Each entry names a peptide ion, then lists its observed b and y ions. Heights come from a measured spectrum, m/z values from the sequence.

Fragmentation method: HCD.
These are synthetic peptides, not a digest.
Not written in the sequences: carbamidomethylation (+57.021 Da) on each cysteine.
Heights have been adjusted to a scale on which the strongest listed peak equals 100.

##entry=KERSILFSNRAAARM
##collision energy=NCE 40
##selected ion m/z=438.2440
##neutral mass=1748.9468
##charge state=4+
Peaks
150.0583 | 8 <y1>
251.1426 | 4 <b4^2>
306.1594 | 3 <y2>
307.6847 | 3 <b5^2>
338.1896 | 4 <y6^2>
377.1966 | 8 <y3>
395.2111 | 6 <y7^2>
438.7271 | 56 <y8^2>
448.2337 | 17 <y4>
498.2770 | 33 <y13^3>
501.2780 | 8 <b4>
512.2613 | 100 <y9^2>
519.2708 | 28 <y5>
541.2912 | 45 <y14^3>
568.8033 | 47 <y10^2>
614.3621 | 7 <b5>
625.3453 | 7 <y11^2>
668.8613 | 16 <y12^2>
727.4461 | 3 <b6>
$$$$

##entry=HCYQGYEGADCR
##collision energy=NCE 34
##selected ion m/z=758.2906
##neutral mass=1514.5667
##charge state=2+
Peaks
175.1190 | 30 <y1>
298.0968 | 72 <b2>
335.1496 | 100 <y2>
578.2351 | 21 <y5>
707.2777 | 16 <y6>
927.3625 | 30 <y8>
1055.4211 | 19 <y9>
1218.4844 | 60 <y10>
1378.5150 | 39 <y11>
$$$$

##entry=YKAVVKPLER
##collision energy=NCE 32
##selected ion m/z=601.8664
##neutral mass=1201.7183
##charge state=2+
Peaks
175.1190 | 17 <y1>
292.1656 | 28 <b2>
321.7003 | 2 <y5^2>
363.2027 | 22 <b3>
371.2345 | 3 <y6^2>
417.2456 | 2 <y3>
420.7687 | 5 <y7^2>
456.2873 | 47 <y8^2>
462.2711 | 12 <b4>
514.2984 | 40 <y4>
520.3348 | 27 <y9^2>
561.3395 | 9 <b5>
642.3933 | 42 <y5>
689.4344 | 3 <b6>
741.4617 | 61 <y6>
840.5302 | 47 <y7>
911.5673 | 100 <y8>
1039.6622 | 1 <y9>
$$$$

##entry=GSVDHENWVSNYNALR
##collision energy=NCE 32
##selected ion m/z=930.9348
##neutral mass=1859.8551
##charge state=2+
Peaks
175.1190 | 53 <y1>
359.1561 | 16 <b4>
359.2401 | 73 <y3>
496.2150 | 40 <b5>
625.2576 | 56 <b6>
739.3005 | 38 <b7>
750.3893 | 20 <y6>
751.8604 | 38 <y12^2>
837.4213 | 100 <y7>
925.3799 | 19 <b8>
936.4897 | 45 <y8>
1024.4482 | 22 <b9>
1122.5691 | 37 <y9>
1236.6119 | 94 <y10>
1365.6545 | 58 <y11>
$$$$

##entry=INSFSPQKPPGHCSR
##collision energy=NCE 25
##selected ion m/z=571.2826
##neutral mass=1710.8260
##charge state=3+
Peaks
175.1190 | 4 <y1>
228.1343 | 25 <b2>
315.1663 | 7 <b3>
357.1610 | 5 <y6^2>
405.6874 | 18 <y7^2>
549.2667 | 5 <b5>
559.2405 | 5 <y4>
582.2905 | 67 <y10^2>
616.2620 | 4 <y5>
625.8066 | 46 <y11^2>
699.3408 | 22 <y12^2>
742.8568 | 100 <y13^2>
799.8782 | 56 <y14^2>
810.3676 | 27 <y7>
$$$$